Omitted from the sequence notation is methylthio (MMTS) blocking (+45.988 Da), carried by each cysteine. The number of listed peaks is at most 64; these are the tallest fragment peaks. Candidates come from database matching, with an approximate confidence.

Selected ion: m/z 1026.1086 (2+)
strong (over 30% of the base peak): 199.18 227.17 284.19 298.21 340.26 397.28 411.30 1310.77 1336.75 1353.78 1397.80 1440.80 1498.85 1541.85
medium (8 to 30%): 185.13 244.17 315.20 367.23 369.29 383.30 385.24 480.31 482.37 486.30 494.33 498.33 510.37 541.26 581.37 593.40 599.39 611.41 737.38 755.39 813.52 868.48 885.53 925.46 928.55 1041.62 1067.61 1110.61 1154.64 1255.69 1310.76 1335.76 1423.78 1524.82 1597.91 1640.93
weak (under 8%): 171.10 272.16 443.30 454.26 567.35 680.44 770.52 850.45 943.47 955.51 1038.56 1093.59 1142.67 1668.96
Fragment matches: 1353.78 is y12+, 227.17 is b2+, 340.26 is b3+, 411.30 is b4+, 1541.85 is y14+, 397.28 is int(ILAV), 298.21 is int(ILA), 1336.75 is y12-NH3+, 1440.80 is y13+, 244.17 is y2+, 486.30 is y4+, 1524.82 is y14-NH3+, 315.20 is y3+, 928.55 is y8+, 185.13 is int(LA), 510.37 is b5+, 813.52 is y7+, 599.39 is y5+, 1423.78 is y13-NH3+, 541.26 is int(PNTID), 1335.76 is y12-H2O+, 1640.93 is y15+, 593.40 is b6-H2O+, 1041.62 is y9+, 385.24 is int(LAVT), 611.41 is b6+, 482.37 is a5+, 680.44 is b7-H2O+, 272.16 is int(AVT), 1142.67 is y10+
Best candidate: IILAVTSPNTIDTLIK(+43.01)APK
Confidence in the match: strong
PTMs: carbamylation on K16 | Chemical formula: C93H163N23O28 | Mass error: -0.6 ppm | Cleavages seen: 14 of 18 | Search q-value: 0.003 | Source protein: Vitellogenin (E1AW13) | Order taken from the database: P8-N9, T13-L14, P18-K19

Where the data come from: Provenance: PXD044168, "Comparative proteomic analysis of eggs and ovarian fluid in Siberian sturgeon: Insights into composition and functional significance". The specimen is from Acipenser baerii. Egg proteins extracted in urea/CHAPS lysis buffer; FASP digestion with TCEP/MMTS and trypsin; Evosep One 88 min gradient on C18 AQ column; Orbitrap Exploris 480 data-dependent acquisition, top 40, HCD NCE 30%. The proteins underwent trypsin digestion. Spectra were acquired on Orbitrap Exploris 480.